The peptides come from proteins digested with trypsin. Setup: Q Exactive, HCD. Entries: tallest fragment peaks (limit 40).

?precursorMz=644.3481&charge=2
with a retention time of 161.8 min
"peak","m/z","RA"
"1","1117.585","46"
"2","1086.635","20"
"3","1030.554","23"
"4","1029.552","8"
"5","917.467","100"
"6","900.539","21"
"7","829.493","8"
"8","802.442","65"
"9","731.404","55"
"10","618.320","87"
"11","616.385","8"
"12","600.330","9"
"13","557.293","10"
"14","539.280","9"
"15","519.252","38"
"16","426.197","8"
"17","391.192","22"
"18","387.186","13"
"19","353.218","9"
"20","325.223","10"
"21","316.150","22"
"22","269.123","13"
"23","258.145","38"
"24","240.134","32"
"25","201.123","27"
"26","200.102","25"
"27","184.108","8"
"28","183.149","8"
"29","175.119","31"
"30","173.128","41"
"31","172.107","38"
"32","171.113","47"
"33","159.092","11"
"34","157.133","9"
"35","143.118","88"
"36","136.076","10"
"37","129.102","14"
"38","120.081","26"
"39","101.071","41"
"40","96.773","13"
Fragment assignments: y1 at 175.119, y3 at 391.192, y4 at 519.252, y5 at 618.320, y6 at 731.404, y7 at 802.442, y8 at 917.467, y9 at 1030.554, y10 at 1117.585, b2 at 171.113, b3 at 258.145, b6 at 557.293, b3-H2O at 240.134, b4-H2O at 353.218, b6-H2O at 539.280, a2 at 143.118, int. IS-CO at 173.128, int. IS at 201.123, int. SLD at 316.150, int. SLDA at 387.186, imm Q at 101.071
Possible peptides:
  GISLDAIVQSER (prob. 0.99)
PTMs: none
Elemental formula: C54H94N16O20
Theoretical neutral mass: 1286.6830 Da
Bond coverage: 9 of 11
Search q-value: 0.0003
Observed mass: 1286.682 Da
Order not shown by the fragments: G1-I2, S10-E11